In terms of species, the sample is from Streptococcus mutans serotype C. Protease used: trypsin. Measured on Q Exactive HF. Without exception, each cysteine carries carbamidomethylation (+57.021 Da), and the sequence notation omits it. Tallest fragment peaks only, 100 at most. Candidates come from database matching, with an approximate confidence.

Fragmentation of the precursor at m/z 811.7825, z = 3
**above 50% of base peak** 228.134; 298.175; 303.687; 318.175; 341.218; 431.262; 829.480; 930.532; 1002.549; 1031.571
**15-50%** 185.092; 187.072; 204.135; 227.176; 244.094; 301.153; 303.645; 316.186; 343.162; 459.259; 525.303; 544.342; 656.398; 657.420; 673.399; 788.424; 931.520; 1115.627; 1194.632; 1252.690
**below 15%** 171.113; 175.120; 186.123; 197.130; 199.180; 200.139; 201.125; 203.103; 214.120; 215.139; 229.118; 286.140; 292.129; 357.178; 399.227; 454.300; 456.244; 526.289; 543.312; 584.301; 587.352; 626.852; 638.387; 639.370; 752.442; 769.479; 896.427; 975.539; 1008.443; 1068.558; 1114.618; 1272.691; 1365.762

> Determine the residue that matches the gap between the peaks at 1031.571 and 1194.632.
The step is 163.061; tyrosine (Y) has residue mass 163.063 and matches it.

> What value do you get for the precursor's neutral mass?
First m/z − 1.00728, then × 3: 2432.326 Da.

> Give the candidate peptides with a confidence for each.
{"TTLLNIIGGLDQYTTGDLLINGK": "confident"}

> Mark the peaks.
m/z 318.175: y3
m/z 1031.571: y10
m/z 829.480: y8
m/z 431.262: y4
m/z 930.532: y9
m/z 298.175: b3-H2O
m/z 341.218: LLN internal
m/z 228.134: LN internal
m/z 656.398: b6
m/z 544.342: y5
m/z 204.135: y2
m/z 657.420: y6
m/z 185.092: b2-H2O
m/z 343.162: GGLD internal
m/z 244.094: DQ internal
m/z 301.153: y3-NH3
m/z 1194.632: y11
m/z 525.303: b5-H2O
m/z 316.186: b3
m/z 227.176: LL internal
m/z 639.370: b6-NH3
m/z 199.180: LL-CO internal
m/z 215.139: TL internal
m/z 286.140: GLD internal
m/z 171.113: IG internal
m/z 203.103: b2
m/z 526.289: b5-NH3
m/z 543.312: b5
m/z 200.139: LN-CO internal
m/z 638.387: b6-H2O
m/z 229.118: LD internal
m/z 357.178: LDQ internal
m/z 201.125: LD-CO internal
m/z 454.300: LLNI internal
m/z 752.442: b7-NH3
m/z 292.129: QY internal
m/z 186.123: y2-H2O
m/z 769.479: b7
m/z 197.130: TL-H2O internal

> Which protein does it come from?
ATP-binding cassette domain-containing protein (IGS65_001580, A0AAX1K491), residues 45 to 67; number of other genes with the same peptide: 1.

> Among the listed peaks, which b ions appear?
b2, b3, b5, b6 and b7.